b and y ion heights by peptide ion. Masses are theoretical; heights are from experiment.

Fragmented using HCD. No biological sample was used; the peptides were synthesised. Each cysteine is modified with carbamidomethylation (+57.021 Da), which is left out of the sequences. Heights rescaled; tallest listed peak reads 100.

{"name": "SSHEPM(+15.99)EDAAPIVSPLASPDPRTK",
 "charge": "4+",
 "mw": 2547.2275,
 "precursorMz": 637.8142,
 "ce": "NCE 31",
 "ms2": [[147.11,11.9,"y1"],[251.16,6.2,"y4^2"],[312.13,2.3,"b3"],[343.13,6.8,"b6^2"],[357.20,12.1,"y6^2"],[400.72,4.6,"y7^2"],[407.66,4.1,"b7^2"],[436.24,2.7,"y8^2"],[441.17,11.8,"b4"],[465.17,35.0,"b8^2"],[493.28,43.2,"y14^3"],[500.69,37.3,"b9^2"],[501.31,100.0,"y4"],[516.96,1.9,"y15^3"],[536.21,7.8,"b10^2"],[541.30,18.1,"y10^2"],[584.82,19.7,"y11^2"],[634.35,31.0,"y12^2"],[685.26,7.0,"b6"],[690.90,9.6,"y13^2"],[713.39,13.5,"y6"],[739.42,79.0,"y14^2"],[746.38,2.5,"y21^3"],[774.94,6.2,"y15^2"],[800.43,20.0,"y7"],[810.46,3.1,"y16^2"],[871.46,10.1,"y8"],[929.33,7.0,"b8"],[1000.37,17.3,"b9"],[1071.40,17.4,"b10"],[1081.60,18.6,"y10"],[1168.63,10.7,"y11"],[1267.70,6.3,"y12"]]}

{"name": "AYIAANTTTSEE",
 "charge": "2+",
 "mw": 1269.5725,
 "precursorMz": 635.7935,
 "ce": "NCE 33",
 "ms2": [[148.06,100.0,"y1"],[235.11,69.4,"b2"],[277.10,11.5,"y2"],[348.19,39.7,"b3"],[364.14,14.1,"y3"],[419.23,11.0,"b4"],[465.18,6.8,"y4"],[490.27,12.7,"b5"]]}

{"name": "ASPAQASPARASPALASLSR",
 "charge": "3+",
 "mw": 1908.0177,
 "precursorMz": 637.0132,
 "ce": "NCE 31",
 "ms2": [[159.08,7.8,"b2"],[175.12,4.4,"y1"],[256.13,4.3,"b3"],[262.15,1.1,"y2"],[327.17,4.8,"b4"],[375.24,1.3,"y3"],[407.74,5.8,"y8^2"],[455.22,5.8,"b5"],[462.27,6.0,"y4"],[469.25,8.7,"b10^2"],[526.26,2.4,"b6"],[533.30,9.3,"y5"],[548.28,0.7,"b12^2"],[596.81,0.7,"b13^2"],[600.35,0.9,"y12^2"],[646.39,5.3,"y6"],[648.87,37.0,"y13^2"],[688.87,0.7,"b15^2"],[692.39,62.7,"y14^2"],[717.43,4.4,"y7"],[727.91,100.0,"y15^2"],[781.38,0.5,"b9"],[791.94,97.4,"y16^2"],[814.48,12.8,"y8"],[827.46,65.2,"y17^2"],[867.96,1.1,"b19^2"],[875.98,41.7,"y18^2"],[901.51,1.5,"y9"],[919.50,1.2,"y19^2"],[937.48,2.7,"b10"],[972.55,1.7,"y10"],[1008.52,0.6,"b11"],[1095.55,1.6,"b12"]]}

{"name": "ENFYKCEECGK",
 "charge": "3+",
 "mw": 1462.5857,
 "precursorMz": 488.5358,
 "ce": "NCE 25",
 "ms2": [[147.11,2.5,"y1"],[204.13,5.9,"y2"],[244.09,7.2,"b2"],[247.11,0.6,"y4^2"],[311.63,0.5,"y5^2"],[364.16,17.3,"y3"],[391.16,1.1,"b3"],[391.64,11.2,"y6^2"],[455.69,100.0,"y7^2"],[493.21,21.5,"y4"],[537.22,94.4,"y8^2"],[610.76,88.8,"y9^2"],[622.25,16.9,"y5"],[667.78,13.6,"y10^2"],[782.28,25.8,"y6"],[910.38,4.9,"y7"],[1073.44,1.3,"y8"]]}

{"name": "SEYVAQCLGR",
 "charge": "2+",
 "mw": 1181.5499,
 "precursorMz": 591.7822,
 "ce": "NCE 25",
 "ms2": [[175.12,2.0,"y1"],[217.08,36.1,"b2"],[232.14,9.9,"y2"],[317.16,0.4,"y5^2"],[345.22,5.1,"y3"],[352.68,2.7,"y6^2"],[380.15,52.3,"b3"],[402.21,2.5,"y7^2"],[479.21,14.5,"b4"],[483.74,35.4,"y8^2"],[505.26,17.8,"y4"],[548.27,0.4,"y9^2"],[550.25,6.2,"b5"],[633.31,29.8,"y5"],[678.31,2.2,"b6"],[704.35,100.0,"y6"],[803.42,42.4,"y7"],[838.34,2.0,"b7"],[951.42,1.7,"b8"],[966.48,37.7,"y8"]]}

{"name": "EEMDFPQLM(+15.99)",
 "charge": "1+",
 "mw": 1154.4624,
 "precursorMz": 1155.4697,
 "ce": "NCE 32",
 "ms2": [[166.05,7.0,"y1"],[259.09,5.9,"b2"],[279.14,30.0,"y2"],[407.20,4.2,"y3"],[504.25,100.0,"y4"],[505.16,5.8,"b4"],[651.32,9.1,"y5"],[652.23,5.9,"b5"]]}

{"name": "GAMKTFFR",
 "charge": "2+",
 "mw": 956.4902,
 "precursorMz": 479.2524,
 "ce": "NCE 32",
 "ms2": [[129.07,7.8,"b2"],[175.12,21.6,"y1"],[260.11,1.3,"b3"],[322.19,6.5,"y2"],[349.70,15.9,"y5^2"],[388.20,1.7,"b4"],[415.22,11.2,"y6^2"],[450.74,8.6,"y7^2"],[469.26,24.6,"y3"],[489.25,3.3,"b5"],[570.30,100.0,"y4"],[698.40,53.3,"y5"],[829.44,22.6,"y6"]]}

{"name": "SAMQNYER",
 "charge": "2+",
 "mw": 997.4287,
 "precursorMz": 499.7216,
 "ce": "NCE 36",
 "ms2": [[159.08,39.3,"b2"],[175.12,47.4,"y1"],[290.12,4.1,"b3"],[304.16,13.7,"y2"],[355.17,1.6,"y5^2"],[418.18,0.9,"b4"],[420.69,1.6,"y6^2"],[467.22,26.7,"y3"],[532.22,0.5,"b5"],[581.27,89.7,"y4"],[709.33,100.0,"y5"],[840.37,75.4,"y6"],[911.40,4.4,"y7"]]}

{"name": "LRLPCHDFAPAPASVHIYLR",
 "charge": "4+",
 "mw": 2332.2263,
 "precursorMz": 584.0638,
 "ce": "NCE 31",
 "ms2": [[175.12,6.4,"y1"],[270.19,3.1,"b2"],[282.68,0.4,"y4^2"],[288.20,2.1,"y2"],[320.68,0.6,"b5^2"],[351.21,25.8,"y5^2"],[352.54,1.6,"y9^3"],[376.22,3.0,"y10^3"],[383.28,4.2,"b3"],[389.21,10.3,"b6^2"],[400.74,3.4,"y6^2"],[403.21,0.5,"b10^3"],[408.57,9.1,"y11^3"],[444.26,5.7,"y7^2"],[446.73,100.0,"b7^2"],[451.27,16.9,"y3"],[459.24,0.4,"b12^3"],[479.78,2.4,"y8^2"],[480.33,0.8,"b4"],[511.93,0.5,"b14^3"],[520.26,42.2,"b8^2"],[528.30,84.1,"y9^2"],[555.78,55.0,"b9^2"],[563.82,12.9,"y10^2"],[564.35,25.5,"y4"],[565.30,2.3,"y15^3"],[590.64,5.2,"b16^3"],[604.31,5.0,"b10^2"],[612.35,47.3,"y11^2"],[628.33,1.6,"b17^3"],[639.82,22.4,"b11^2"],[647.87,10.7,"y12^2"],[688.35,1.5,"b12^2"],[688.69,0.8,"y18^3"],[701.41,20.5,"y5"],[721.40,3.8,"y13^2"],[723.87,4.2,"b13^2"],[767.39,4.6,"b14^2"],[777.42,3.5,"b6"],[778.91,2.3,"y14^2"],[800.48,3.4,"y6"],[816.92,1.3,"b15^2"],[847.44,1.0,"y15^2"],[887.51,6.5,"y7"],[892.45,2.2,"b7"],[958.55,3.3,"y8"],[1039.51,1.5,"b8"],[1055.60,12.6,"y9"],[1110.55,5.9,"b9"],[1126.64,2.3,"y10"],[1223.69,2.2,"y11"],[1278.64,1.9,"b11"]]}

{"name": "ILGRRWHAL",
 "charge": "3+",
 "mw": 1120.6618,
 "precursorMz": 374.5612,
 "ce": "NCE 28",
 "ms2": [[132.10,7.9,"y1"],[203.14,3.9,"y2"],[298.70,1.2,"b5^2"],[340.20,0.9,"y3"],[448.25,30.4,"y7^2"],[460.27,31.7,"b7^2"],[495.79,11.5,"b8^2"],[504.80,100.0,"y8^2"],[526.28,1.2,"y4"],[782.48,1.1,"b6"]]}

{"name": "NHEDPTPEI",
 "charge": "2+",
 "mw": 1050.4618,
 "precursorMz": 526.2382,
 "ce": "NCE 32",
 "ms2": [[132.10,38.9,"y1"],[252.11,71.9,"b2"],[358.20,100.0,"y3"],[381.15,39.5,"b3"],[496.18,82.0,"b4"],[694.28,79.0,"b6"],[920.37,41.9,"b8"]]}